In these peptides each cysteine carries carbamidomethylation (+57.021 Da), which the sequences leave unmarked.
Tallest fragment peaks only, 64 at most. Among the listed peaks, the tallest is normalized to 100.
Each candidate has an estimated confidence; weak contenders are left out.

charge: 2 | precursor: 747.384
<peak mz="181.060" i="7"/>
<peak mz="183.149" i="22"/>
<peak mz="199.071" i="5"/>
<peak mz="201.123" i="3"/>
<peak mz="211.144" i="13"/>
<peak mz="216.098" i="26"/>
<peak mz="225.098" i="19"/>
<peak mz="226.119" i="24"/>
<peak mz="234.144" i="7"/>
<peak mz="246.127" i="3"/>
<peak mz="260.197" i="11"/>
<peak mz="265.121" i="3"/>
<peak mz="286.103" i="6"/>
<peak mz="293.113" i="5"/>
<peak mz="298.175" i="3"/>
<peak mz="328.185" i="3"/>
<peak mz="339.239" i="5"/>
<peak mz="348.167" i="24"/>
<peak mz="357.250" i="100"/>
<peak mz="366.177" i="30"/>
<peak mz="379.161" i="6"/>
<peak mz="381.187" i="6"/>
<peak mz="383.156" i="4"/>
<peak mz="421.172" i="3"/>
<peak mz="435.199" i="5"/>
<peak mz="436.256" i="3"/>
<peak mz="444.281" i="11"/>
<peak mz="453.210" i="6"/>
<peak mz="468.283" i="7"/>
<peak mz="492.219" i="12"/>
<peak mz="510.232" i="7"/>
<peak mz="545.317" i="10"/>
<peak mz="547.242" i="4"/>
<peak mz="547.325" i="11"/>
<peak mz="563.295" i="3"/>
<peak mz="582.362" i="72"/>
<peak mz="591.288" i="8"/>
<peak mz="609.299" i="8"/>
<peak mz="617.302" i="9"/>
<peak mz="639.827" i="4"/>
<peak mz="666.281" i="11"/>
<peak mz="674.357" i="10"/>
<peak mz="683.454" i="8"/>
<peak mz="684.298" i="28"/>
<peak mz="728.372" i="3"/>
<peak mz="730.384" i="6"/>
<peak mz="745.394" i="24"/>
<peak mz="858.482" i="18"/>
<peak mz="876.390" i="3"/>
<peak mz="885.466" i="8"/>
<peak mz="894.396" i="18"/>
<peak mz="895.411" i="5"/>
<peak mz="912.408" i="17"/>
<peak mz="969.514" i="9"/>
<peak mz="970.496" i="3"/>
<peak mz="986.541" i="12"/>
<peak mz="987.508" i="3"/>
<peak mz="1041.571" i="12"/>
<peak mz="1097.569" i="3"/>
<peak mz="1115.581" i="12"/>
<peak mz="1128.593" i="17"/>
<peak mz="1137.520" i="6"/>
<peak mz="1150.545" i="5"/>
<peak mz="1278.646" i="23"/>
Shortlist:
* EVHSGVSTDPQPLK, secure, 99%
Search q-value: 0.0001
Stretches of unproven order: E1-H3, S7-D9, P10-Q11, L13-K14
Fragment annotation:
<peak mz="181.060" i="7"/> [n/a]
<peak mz="183.149" i="22"/> [int. PL-CO]
<peak mz="199.071" i="5"/> [n/a]
<peak mz="201.123" i="3"/> [a2]
<peak mz="211.144" i="13"/> [int. PL]
<peak mz="216.098" i="26"/> [n/a]
<peak mz="225.098" i="19"/> [int. HS]
<peak mz="226.119" i="24"/> [int. PQ]
<peak mz="234.144" i="7"/> [n/a]
<peak mz="246.127" i="3"/> [n/a]
<peak mz="260.197" i="11"/> [y2]
<peak mz="265.121" i="3"/> [n/a]
<peak mz="286.103" i="6"/> [n/a]
<peak mz="293.113" i="5"/> [n/a]
<peak mz="298.175" i="3"/> [n/a]
<peak mz="328.185" i="3"/> [n/a]
<peak mz="339.239" i="5"/> [y3-H2O]
<peak mz="348.167" i="24"/> [b3-H2O]
<peak mz="357.250" i="100"/> [y3]
<peak mz="366.177" i="30"/> [b3]
<peak mz="379.161" i="6"/> [n/a]
<peak mz="381.187" i="6"/> [int. VHSG]
<peak mz="383.156" i="4"/> [n/a]
<peak mz="421.172" i="3"/> [n/a]
<peak mz="435.199" i="5"/> [b4-H2O]
<peak mz="436.256" i="3"/> [int. PQPL]
<peak mz="444.281" i="11"/> [n/a]
<peak mz="453.210" i="6"/> [b4]
<peak mz="468.283" i="7"/> [y4-NH3]
<peak mz="492.219" i="12"/> [b5-H2O]
<peak mz="510.232" i="7"/> [b5]
<peak mz="545.317" i="10"/> [n/a]
<peak mz="547.242" i="4"/> [n/a]
<peak mz="547.325" i="11"/> [n/a]
<peak mz="563.295" i="3"/> [n/a]
<peak mz="582.362" i="72"/> [y5]
<peak mz="591.288" i="8"/> [b6-H2O]
<peak mz="609.299" i="8"/> [b6]
<peak mz="617.302" i="9"/> [n/a]
<peak mz="639.827" i="4"/> [n/a]
<peak mz="666.281" i="11"/> [n/a]
<peak mz="674.357" i="10"/> [y13-NH3(2+)]
<peak mz="683.454" i="8"/> [n/a]
<peak mz="684.298" i="28"/> [n/a]
<peak mz="728.372" i="3"/> [n/a]
<peak mz="730.384" i="6"/> [n/a]
<peak mz="745.394" i="24"/> [n/a]
<peak mz="858.482" i="18"/> [n/a]
<peak mz="876.390" i="3"/> [n/a]
<peak mz="885.466" i="8"/> [y8]
<peak mz="894.396" i="18"/> [b9-H2O]
<peak mz="895.411" i="5"/> [n/a]
<peak mz="912.408" i="17"/> [b9]
<peak mz="969.514" i="9"/> [n/a]
<peak mz="970.496" i="3"/> [n/a]
<peak mz="986.541" i="12"/> [n/a]
<peak mz="987.508" i="3"/> [n/a]
<peak mz="1041.571" i="12"/> [n/a]
<peak mz="1097.569" i="3"/> [n/a]
<peak mz="1115.581" i="12"/> [n/a]
<peak mz="1128.593" i="17"/> [y11]
<peak mz="1137.520" i="6"/> [b11]
<peak mz="1150.545" i="5"/> [n/a]
<peak mz="1278.646" i="23"/> [n/a]

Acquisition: The sample was sourced from Homo sapiens. Sample conditions: strain: SupT1; material: Flag immunoprecipitate from cell lysate. Proteolysis: trypsin. Data were collected on Q Exactive. Processing: isotope clusters collapsed and converted to charge 1; other peaks left as measured.